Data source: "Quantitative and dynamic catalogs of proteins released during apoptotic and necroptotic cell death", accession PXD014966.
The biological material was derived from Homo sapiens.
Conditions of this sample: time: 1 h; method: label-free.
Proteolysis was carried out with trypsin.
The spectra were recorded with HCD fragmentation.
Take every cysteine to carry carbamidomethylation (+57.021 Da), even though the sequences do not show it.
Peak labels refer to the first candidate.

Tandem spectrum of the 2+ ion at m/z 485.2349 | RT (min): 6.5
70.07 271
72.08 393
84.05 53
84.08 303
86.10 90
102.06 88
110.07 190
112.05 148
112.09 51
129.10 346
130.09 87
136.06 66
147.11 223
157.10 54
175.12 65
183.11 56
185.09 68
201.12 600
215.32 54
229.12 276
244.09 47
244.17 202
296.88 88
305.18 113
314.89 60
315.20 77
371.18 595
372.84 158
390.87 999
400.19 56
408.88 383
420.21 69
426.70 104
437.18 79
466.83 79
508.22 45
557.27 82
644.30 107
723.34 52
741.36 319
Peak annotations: 70.07 P immonium, 72.08 V immonium, 84.05 E-H2O immonium, 84.08 K-NH3 immonium, 102.06 E immonium, 110.07 H immonium, 129.10 y(1)-H2O, 130.09 y(1)-NH3, 147.11 y(1), 157.10 internal PS-CO, 185.09 internal PS, 201.12 a(2), 229.12 b(2), 305.18 y(3), 371.18 y(7)^2, 420.21 y(4), 426.70 y(8)-H2O^2, 437.18 internal PSHD, 508.22 internal PSHDA, 557.27 y(5), 644.30 y(6), 723.34 y(7)-H2O, 741.36 y(7)
Sequences that fit:
1. VEPSHDASK, probability 0.99
Modifications: none; Molecular formula: C40H64N12O16; Mass error: -1.1 ppm; Bonds covered: 6 of 8; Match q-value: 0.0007; Protein match: Filamin-A (FLNA, P21333); Organism: Homo sapiens